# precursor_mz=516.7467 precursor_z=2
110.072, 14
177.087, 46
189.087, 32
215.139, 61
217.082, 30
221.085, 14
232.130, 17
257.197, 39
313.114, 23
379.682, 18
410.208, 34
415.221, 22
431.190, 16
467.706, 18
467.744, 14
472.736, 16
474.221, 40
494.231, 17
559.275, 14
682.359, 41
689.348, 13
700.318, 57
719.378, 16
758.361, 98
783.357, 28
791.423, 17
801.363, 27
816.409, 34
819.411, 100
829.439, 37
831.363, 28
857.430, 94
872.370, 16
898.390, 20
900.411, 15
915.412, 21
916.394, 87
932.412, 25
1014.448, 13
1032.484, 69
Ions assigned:
y2+ +NV 232.13
y5+ +PET 559.28
y7+ +KE 816.41
b2+ +SE 217.08
b4+ +KE 474.22
b6+ +PE 700.32
b7+ +T 801.36
b8+ +N 915.41
b7-H2O+ 783.36
b8-NH3+ 898.39
a2+ 189.09
precursor+ 1032.48
Best candidate: SEKEPETNV
Probability: 0.99
Molecular formula: C42H69N11O19
Calculated mass: 1031.4771 Da
Error: +1.7 ppm
Intensity explained: 29%
Backbone bonds with an ion: 5 of 8
Species: Homo sapiens
Order not fixed by the main ion series: S1-E2, K3-E4, P5-E6

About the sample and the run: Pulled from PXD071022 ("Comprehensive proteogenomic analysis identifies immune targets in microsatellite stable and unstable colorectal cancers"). organism=Homo sapiens. Conditions of this sample: material: primary tumor tissue (large intestine); clinical group: mucinous adenocarcinoma; extract: HLA class I peptides (W6/32 immunoprecipitation). No protease digestion was performed before the peptides were measured. The instrument in this experiment was Orbitrap Ascend.